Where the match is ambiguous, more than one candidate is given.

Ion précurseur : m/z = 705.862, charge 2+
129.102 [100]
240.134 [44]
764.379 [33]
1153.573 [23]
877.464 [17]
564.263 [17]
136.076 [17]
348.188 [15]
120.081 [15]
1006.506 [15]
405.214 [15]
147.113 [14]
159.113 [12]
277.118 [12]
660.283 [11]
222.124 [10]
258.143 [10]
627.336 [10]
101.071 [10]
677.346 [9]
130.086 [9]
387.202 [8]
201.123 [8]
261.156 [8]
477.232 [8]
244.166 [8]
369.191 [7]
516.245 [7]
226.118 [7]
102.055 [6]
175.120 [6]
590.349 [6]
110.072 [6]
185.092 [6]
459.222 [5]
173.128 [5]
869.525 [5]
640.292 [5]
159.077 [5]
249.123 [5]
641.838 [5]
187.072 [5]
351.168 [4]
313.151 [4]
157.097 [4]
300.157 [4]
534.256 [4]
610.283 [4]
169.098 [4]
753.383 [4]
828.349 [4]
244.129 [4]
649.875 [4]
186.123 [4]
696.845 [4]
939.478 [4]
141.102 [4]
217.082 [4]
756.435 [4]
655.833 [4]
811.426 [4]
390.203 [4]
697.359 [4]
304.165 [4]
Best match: EKFEISLSESNK
Posterior probability: 99%
Formula: C61H99N15O23
Monoisotopic mass: 1409.7038 Da
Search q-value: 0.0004
Protein match: Apolipophorins (apolpp, Q9V496)
Protein positions: 2311-2322
Organism: Drosophila melanogaster
Precursor neutral mass: 1409.709 Da
Order not fixed by the main ion series: E1-K2
Assigned peaks: 102.055 = a1, 120.081 = immonium F, 129.102 = y1-H2O, 130.086 = y1-NH3, 147.113 = y1, 173.128 = int. IS-CO, 201.123 = int. IS, 217.082 = int. SE, 240.134 = b2-H2O, 244.129 = y2-NH3, 249.123 = int. FE-CO, 258.143 = b2, 261.156 = y2, 277.118 = int. FE, 348.188 = y3, 387.202 = b3-H2O, 390.203 = int. FEI, 405.214 = b3, 459.222 = y4-H2O, 477.232 = y4, 516.245 = b4-H2O, 534.256 = b4, 564.263 = y5, 677.346 = y6, 764.379 = y7, 877.464 = y8, 1006.506 = y9, 1153.573 = y10

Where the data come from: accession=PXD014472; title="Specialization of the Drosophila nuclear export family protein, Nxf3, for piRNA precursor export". The sample originates from Drosophila melanogaster. Conditions of this sample: strain: w1118; material: ovary; genotype: wild type (control); time: 3-5 days old; treatment: Nxf3 immunoprecipitation; extract: anti-Nxf3 immunoprecipitate, on-bead trypsin digest. Protein digestion was performed with trypsin. The fragmentation method was HCD, and the measurements were made on Q Exactive HF.